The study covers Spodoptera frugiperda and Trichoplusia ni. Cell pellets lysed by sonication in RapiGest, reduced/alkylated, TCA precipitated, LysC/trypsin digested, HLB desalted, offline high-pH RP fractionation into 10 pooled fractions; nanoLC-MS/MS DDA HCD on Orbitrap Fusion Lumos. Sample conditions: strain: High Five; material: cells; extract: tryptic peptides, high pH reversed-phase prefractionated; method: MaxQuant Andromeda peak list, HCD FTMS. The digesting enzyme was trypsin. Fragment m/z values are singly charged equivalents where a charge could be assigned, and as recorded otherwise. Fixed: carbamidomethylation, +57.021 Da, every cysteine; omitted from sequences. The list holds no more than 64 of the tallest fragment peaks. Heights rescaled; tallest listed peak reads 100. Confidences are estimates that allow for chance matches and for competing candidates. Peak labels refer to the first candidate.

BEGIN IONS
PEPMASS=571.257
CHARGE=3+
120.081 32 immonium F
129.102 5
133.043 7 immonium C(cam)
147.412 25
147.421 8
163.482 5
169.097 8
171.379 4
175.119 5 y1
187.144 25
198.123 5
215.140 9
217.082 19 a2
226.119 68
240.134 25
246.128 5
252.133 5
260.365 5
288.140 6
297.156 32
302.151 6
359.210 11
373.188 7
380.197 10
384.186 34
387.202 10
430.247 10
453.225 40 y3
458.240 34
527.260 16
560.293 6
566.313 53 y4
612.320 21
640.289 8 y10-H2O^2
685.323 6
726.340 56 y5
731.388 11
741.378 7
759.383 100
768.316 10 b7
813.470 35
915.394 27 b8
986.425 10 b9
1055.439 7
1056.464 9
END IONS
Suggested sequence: DEGLHTDFACLMFR
Confidence: 0.90
Other contenders: none close
Formula: C74H110N20O23S2
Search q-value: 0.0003
Taxon: Trichoplusia ni
Measured neutral mass: 1710.749 Da
Order not shown by the fragments: D1-D7, M12-F13